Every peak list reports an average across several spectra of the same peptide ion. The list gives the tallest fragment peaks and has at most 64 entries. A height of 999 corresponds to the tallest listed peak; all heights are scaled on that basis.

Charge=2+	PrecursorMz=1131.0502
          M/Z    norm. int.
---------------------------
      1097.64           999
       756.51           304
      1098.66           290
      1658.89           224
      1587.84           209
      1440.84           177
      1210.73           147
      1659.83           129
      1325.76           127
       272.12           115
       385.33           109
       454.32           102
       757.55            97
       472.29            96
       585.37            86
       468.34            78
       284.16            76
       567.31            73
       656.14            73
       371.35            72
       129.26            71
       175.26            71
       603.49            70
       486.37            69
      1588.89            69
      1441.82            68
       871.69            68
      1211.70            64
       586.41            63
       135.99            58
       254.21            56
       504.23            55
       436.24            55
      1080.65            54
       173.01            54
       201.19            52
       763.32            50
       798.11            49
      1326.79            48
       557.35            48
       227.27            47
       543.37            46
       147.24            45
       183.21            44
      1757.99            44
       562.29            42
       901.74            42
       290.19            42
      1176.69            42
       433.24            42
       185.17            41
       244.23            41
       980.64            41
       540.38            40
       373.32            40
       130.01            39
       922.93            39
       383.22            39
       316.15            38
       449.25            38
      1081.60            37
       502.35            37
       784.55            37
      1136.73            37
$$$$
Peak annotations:
* 385.33 = y3
* 472.29 = y4
* 586.41 = y5
* 756.51 = y7
* 871.69 = y8
* 1097.64 = y10
* 1210.73 = y11
* 1325.76 = y12
* 1440.84 = y13
* 1587.84 = y14
* 1658.89 = y15
* 1757.99 = y16
* 290.19 = b3
* 504.23 = b5
* 603.49 = b6
* 454.32 = y4-18
* 1080.65 = y10-17
* 540.38 = y10-18^2
* 185.17 = b2-18
* 272.12 = b3-18
* 486.37 = b5-18
* 585.37 = b6-18
* 757.55 = y7 M+1
* 1081.60 = y10-17 M+1
* 1098.66 = y10 M+1
* 1211.70 = y11 M+1
* 1326.79 = y12 M+1
* 1441.82 = y13 M+1
* 1588.89 = y14 M+1
* 1659.83 = y15 M+1
Proposed peptides:
- DSSITVAFDDIPEDGLNSPLR - 99%
Modifications: none | Calculated monoisotopic mass: 2260.0859 Da | Intensity explained: 70%

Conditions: Organism(s): Zea mays. These are HCD spectra. MS2 resolution: low (0.5 m/z tolerance).